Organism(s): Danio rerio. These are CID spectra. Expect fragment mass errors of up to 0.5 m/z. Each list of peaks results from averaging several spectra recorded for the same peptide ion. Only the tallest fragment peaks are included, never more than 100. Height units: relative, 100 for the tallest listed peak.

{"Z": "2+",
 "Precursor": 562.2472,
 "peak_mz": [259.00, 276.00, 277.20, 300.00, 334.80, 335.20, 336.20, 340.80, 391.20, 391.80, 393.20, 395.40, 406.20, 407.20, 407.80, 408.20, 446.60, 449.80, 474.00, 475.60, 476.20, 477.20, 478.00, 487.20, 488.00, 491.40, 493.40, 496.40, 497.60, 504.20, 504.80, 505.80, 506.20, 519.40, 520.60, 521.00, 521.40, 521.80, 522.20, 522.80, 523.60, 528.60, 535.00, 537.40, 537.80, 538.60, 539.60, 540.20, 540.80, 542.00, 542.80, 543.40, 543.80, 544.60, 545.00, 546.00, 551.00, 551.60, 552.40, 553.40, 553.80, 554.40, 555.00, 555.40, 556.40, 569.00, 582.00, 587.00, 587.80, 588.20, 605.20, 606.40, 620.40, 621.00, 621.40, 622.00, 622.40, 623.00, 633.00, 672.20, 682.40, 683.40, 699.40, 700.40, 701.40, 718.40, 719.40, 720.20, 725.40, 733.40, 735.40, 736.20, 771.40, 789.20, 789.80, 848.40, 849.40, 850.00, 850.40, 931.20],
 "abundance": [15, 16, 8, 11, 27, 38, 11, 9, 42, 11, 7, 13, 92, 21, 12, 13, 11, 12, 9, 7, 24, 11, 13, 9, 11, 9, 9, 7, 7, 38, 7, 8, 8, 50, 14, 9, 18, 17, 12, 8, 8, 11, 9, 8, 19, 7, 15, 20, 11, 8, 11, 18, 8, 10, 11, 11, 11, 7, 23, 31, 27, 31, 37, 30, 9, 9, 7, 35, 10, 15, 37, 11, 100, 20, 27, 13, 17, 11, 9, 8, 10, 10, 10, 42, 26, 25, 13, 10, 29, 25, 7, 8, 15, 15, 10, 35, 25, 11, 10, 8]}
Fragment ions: 335.20 y2, 406.20 y3, 519.40 y4, 620.40 y5, 733.40 y6, 848.40 y7, 504.80 y8++, 276.00 b2, 391.20 b3, 504.20 b4, 605.20 b5, 718.40 b6, 700.40 b6-H2O, 771.40 b7-H2O, 553.40 prec-H2O++, 407.20 y3 iso1, 520.60 y4 iso1, 719.40 b6 iso1, 849.40 y7 iso1
Suggested sequence: DC[Carbamidomethyl]DLTIAC[Carbamidomethyl]R
Confidence in the match: 99%
PTMs: carbamidomethylation on C2 and carbamidomethylation on C8
Theoretical neutral mass: 1122.4798 Da
Matched intensity: 38%
Bonds covered: 7 of 8